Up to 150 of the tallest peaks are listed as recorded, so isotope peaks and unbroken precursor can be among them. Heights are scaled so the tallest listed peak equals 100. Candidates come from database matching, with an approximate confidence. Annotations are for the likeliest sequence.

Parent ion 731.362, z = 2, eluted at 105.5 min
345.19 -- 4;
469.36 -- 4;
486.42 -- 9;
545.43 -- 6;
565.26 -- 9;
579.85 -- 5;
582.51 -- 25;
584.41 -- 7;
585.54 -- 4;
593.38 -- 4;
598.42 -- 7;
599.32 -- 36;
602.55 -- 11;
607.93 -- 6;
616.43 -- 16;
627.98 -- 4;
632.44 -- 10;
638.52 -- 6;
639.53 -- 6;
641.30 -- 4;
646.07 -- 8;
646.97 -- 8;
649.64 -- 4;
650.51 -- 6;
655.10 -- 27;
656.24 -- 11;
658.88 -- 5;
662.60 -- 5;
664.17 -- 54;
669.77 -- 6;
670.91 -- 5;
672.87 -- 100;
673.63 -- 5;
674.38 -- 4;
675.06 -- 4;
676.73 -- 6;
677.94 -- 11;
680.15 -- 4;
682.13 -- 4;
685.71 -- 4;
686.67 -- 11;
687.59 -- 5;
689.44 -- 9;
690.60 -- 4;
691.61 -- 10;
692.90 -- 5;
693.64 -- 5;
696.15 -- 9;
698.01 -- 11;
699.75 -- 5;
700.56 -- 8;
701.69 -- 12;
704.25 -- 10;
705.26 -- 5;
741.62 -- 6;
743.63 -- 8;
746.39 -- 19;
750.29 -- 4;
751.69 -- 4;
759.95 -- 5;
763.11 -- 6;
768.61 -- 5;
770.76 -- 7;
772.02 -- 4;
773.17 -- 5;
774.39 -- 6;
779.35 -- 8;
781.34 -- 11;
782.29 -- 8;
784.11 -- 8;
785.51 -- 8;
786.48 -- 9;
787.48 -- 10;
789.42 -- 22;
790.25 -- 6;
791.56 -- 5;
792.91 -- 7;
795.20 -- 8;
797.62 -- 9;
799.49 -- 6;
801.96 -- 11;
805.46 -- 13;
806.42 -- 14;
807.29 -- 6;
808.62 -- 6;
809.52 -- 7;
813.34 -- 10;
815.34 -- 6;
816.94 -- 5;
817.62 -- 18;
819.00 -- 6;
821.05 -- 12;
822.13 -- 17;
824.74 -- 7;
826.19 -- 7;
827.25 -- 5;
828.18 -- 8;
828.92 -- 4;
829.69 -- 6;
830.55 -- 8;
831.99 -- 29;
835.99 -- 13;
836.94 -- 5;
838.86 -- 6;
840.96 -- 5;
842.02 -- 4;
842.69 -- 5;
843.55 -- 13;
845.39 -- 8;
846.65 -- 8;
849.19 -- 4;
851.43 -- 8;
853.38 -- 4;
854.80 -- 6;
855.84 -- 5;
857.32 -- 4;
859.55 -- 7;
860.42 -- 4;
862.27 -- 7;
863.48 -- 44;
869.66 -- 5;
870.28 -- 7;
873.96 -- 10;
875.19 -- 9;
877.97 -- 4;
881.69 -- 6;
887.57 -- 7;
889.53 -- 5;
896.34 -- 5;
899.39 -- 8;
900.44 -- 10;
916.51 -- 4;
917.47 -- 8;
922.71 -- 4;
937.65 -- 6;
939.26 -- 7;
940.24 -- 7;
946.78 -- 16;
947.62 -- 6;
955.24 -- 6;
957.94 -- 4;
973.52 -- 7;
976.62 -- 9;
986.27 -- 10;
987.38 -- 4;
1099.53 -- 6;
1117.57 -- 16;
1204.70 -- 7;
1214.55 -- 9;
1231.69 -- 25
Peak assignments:
345.19  y3
545.43  y5
599.32  b6
632.44  y6
789.42  y8-NH3
790.25  y8-NH3 M+1
806.42  y8
807.29  y8 M+1
813.34  b9-NH3
830.55  b9
863.48  y9
899.39  b10-H2O
900.44  b10-NH3
917.47  b10
976.62  y10
1099.53  b12-H2O
1117.57  b12
1204.70  y12
1214.55  b13-NH3
1231.69  b13
Candidate sequences:
  DAANNLGSSSSLNLV, high
Modifications: none
Molecular formula: C59H100N18O25
Intensity explained: 19%
Bond coverage: 8 of 14
Source protein: Lysophospholipase 1 (plb1, P78854)
Position in protein: 389-403
Protein's organism: Schizosaccharomyces pombe
Observed mass: 1460.709 Da

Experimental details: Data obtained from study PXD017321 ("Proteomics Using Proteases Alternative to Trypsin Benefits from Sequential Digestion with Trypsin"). Source species: Schizosaccharomyces pombe OY26. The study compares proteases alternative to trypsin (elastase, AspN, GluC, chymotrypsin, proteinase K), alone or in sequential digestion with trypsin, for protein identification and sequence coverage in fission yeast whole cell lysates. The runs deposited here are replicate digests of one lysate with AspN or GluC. Recorded for this sample: strain: oy26; material: whole cell lysate; extract: in-gel digest with AspN. The digestion used Asp-N. Instrument and fragmentation method: LTQ Orbitrap Elite, CID. Fragment masses are of low resolution, good to about 0.5 m/z.